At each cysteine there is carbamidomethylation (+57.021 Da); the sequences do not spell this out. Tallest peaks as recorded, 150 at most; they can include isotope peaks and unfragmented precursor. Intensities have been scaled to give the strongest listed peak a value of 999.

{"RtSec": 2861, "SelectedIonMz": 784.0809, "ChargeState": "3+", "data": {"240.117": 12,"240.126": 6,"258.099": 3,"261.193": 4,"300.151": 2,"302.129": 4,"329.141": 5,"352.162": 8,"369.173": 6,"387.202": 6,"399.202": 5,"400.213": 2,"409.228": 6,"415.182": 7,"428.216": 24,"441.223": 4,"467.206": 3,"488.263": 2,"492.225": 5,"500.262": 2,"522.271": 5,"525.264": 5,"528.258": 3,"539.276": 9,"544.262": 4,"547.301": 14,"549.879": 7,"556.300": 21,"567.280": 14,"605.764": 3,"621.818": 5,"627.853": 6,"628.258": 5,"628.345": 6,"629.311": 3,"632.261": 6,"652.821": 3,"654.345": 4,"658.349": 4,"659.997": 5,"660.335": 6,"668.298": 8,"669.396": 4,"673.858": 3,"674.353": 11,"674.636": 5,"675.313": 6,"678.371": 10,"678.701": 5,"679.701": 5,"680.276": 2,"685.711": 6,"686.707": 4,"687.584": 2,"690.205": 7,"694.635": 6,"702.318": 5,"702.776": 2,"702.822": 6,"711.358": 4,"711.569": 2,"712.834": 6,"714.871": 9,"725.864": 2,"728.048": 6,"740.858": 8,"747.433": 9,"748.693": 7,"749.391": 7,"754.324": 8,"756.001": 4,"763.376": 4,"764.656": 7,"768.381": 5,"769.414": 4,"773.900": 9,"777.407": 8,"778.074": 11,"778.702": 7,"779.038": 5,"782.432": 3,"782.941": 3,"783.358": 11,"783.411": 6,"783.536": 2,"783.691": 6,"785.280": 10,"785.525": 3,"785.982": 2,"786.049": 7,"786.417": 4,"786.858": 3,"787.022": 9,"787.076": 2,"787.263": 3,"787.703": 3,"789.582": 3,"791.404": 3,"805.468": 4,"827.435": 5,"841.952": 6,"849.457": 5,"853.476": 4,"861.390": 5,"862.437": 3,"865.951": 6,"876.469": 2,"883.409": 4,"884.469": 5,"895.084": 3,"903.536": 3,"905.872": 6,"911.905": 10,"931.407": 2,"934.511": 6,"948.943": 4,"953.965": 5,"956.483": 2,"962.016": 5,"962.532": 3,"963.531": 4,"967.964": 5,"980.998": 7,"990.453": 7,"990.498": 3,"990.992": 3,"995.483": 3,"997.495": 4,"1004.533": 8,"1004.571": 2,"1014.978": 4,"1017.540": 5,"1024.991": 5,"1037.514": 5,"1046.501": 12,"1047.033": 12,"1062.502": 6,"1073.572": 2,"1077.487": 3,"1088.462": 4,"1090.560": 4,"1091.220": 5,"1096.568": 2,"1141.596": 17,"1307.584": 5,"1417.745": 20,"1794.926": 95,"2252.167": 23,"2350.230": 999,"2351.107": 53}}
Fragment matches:
y7: 747.43
y10: 1004.53
y11: 1141.60
y12 2+: 627.85
y15 2+: 749.39
y17 2+: 849.46
y18: 1794.93
y19 2+: 962.02
y21 2+: 1090.56
b3: 300.15
b4: 428.22
b5: 556.30
b8: 853.48
b11: 1096.57
b13 2+: 673.86
b14: 1417.75
b15 2+: 773.90
b19 2+: 953.97
y15-NH3 2+: 740.86
y16-NH3 2+: 791.40
y20-NH3 2+: 1017.54
b5-NH3: 539.28
b10-H2O: 963.53
b21-NH3 2+: 1037.51
parent-H2O 3+: 778.07
parent: 2350.23
Shortlist:
1. VAEQKPVTAGDLHAEGAMTALLK	60%
Neutral mass: 2349.221 Da

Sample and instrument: The protease used was trypsin.